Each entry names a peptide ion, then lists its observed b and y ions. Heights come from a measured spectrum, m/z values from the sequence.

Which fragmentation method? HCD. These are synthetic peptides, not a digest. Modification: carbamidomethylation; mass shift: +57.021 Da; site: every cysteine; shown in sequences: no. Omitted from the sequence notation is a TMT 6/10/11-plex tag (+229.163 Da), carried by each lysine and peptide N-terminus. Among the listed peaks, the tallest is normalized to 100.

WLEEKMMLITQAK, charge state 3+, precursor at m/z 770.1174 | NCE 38
(376.276, 93) [y1]
(416.250, 33) [b1]
(447.313, 43) [y2]
(529.334, 20) [b2]
(572.842, 22) [b5(2+)]
(575.371, 28) [y3]
(638.362, 48) [b6(2+)]
(658.376, 22) [b3]
(676.419, 63) [y4]
(703.882, 70) [b7(2+)]
(760.424, 100) [b8(2+)]
(761.467, 33) [y9(2+)]
(787.419, 15) [b4]
(789.503, 41) [y5]
(816.966, 31) [b9(2+)]
(825.988, 19) [y10(2+)]
(867.490, 17) [b10(2+)]
(890.509, 11) [y11(2+)]
(902.587, 20) [y6]
(931.520, 15) [b11(2+)]
(947.051, 15) [y12(2+)]
(1164.668, 11) [y8]

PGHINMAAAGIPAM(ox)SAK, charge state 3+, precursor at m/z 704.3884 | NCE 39
(261.155, 5) [b3(2+)]
(317.697, 6) [b4(2+)]
(341.194, 4) [y4(2+)]
(374.719, 100) [b5(2+)]
(376.276, 31) [y1]
(376.712, 2) [y5(2+)]
(384.244, 4) [b2]
(425.239, 23) [y6(2+)]
(440.239, 74) [b6(2+)]
(447.313, 18) [y2]
(475.758, 89) [b7(2+)]
(511.276, 54) [b8(2+)]
(521.303, 25) [b3]
(534.345, 37) [y3]
(546.795, 14) [b9(2+)]
(575.305, 10) [b10(2+)]
(634.387, 13) [b4]
(681.380, 9) [y4]
(748.430, 8) [b5]
(752.417, 6) [y5]
(849.470, 23) [y6]
(879.471, 7) [b6]
(950.508, 7) [b7]
(1021.545, 5) [b8]
(1092.582, 5) [b9]
(1149.604, 14) [b10]
(1262.688, 3) [b11]

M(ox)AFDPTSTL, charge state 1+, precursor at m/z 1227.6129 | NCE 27
(377.206, 9) [b1]
(448.243, 8) [b2]
(518.282, 6) [y5]
(595.311, 13) [b3]
(633.309, 1) [y6]
(710.338, 100) [b4]
(807.391, 2) [b5]
(851.415, 1) [y8]
(908.439, 7) [b6]
(995.471, 6) [b7]
(1096.518, 7) [b8]

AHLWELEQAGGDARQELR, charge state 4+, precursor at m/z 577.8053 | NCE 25
(175.119, 5) [y1]
(219.637, 5) [b2(2+)]
(276.179, 12) [b3(2+)]
(288.203, 20) [y2]
(301.207, 2) [b1]
(369.218, 47) [b4(2+)]
(386.725, 71) [y6(2+)]
(400.874, 2) [y11(3+)]
(433.740, 100) [b5(2+)]
(438.266, 38) [b2]
(443.888, 2) [y12(3+)]
(444.238, 1) [y7(2+)]
(472.749, 3) [y8(2+)]
(481.583, 4) [y13(3+)]
(490.282, 43) [b6(2+)]
(501.260, 38) [y9(2+)]
(536.778, 50) [y10(2+)]
(545.304, 3) [y4]
(551.350, 46) [b3]
(554.803, 43) [b7(2+)]
(586.624, 12) [y15(3+)]
(600.808, 72) [y11(2+)]
(618.832, 26) [b8(2+)]
(624.318, 6) [y16(3+)]
(654.351, 18) [b9(2+)]
(665.329, 86) [y12(2+)]
(670.005, 1) [y17(3+)]
(674.339, 6) [b16(3+)]
(682.862, 3) [b10(2+)]
(721.871, 88) [y13(2+)]
(737.430, 10) [b4]
(768.886, 19) [b12(2+)]
(772.442, 3) [y6]
(786.392, 85) [y14(2+)]
(866.472, 15) [b5]
(879.432, 29) [y15(2+)]
(979.556, 6) [b6]
(1108.599, 5) [b7]

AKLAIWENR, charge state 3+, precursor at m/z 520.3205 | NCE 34
(175.119, 31) [y1]
(289.162, 100) [y2]
(301.207, 6) [b1]
(329.736, 14) [b2(2+)]
(386.278, 19) [b3(2+)]
(418.204, 4) [y3]
(421.797, 55) [b4(2+)]
(478.339, 77) [b5(2+)]
(571.379, 42) [b6(2+)]
(604.284, 10) [y4]
(629.877, 9) [y8(2+)]
(635.900, 88) [b7(2+)]
(692.921, 18) [b8(2+)]
(717.368, 7) [y5]
(788.405, 5) [y6]
(842.586, 3) [b4]
(901.489, 3) [y7]
(955.670, 3) [b5]

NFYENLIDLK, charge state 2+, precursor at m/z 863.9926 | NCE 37
(344.213, 52) [b1]
(376.276, 41) [y1]
(489.360, 100) [y2]
(491.282, 41) [b2]
(604.387, 35) [y3]
(654.345, 26) [b3]
(717.471, 22) [y4]
(783.387, 35) [b4]
(830.555, 11) [y5]
(897.430, 49) [b5]
(944.598, 16) [y6]
(1010.514, 35) [b6]
(1073.640, 11) [y7]
(1123.599, 16) [b7]
(1236.704, 11) [y8]
(1238.625, 45) [b8]
(1351.710, 8) [b9]
(1383.772, 7) [y9]

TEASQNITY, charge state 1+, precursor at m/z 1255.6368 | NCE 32
(283.129, 1) [y2]
(331.218, 9) [b1]
(460.260, 30) [b2]
(531.298, 27) [b3]
(618.330, 27) [b4]
(746.388, 38) [b5]
(860.431, 100) [b6]
(973.515, 42) [b7]
(1074.563, 17) [b8]

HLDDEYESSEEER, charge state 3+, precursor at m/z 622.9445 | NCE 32
(175.119, 10) [y1]
(240.660, 1) [b2(2+)]
(298.174, 16) [b3(2+)]
(304.162, 13) [y2]
(325.143, 1) [y5(2+)]
(355.687, 56) [b4(2+)]
(367.229, 19) [b1]
(368.659, 1) [y6(2+)]
(420.208, 74) [b5(2+)]
(433.204, 13) [y3]
(480.313, 10) [b2]
(501.740, 19) [b6(2+)]
(514.712, 1) [y8(2+)]
(562.247, 16) [y4]
(566.261, 10) [b7(2+)]
(595.340, 16) [b3]
(609.777, 2) [b8(2+)]
(649.279, 36) [y5]
(710.367, 32) [b4]
(736.311, 100) [y6]
(839.410, 84) [b5]
(865.353, 58) [y7]
(1002.473, 18) [b6]
(1028.417, 21) [y8]
(1131.516, 5) [b7]
(1157.459, 3) [y9]
(1272.486, 2) [y10]
(1387.513, 1) [y11]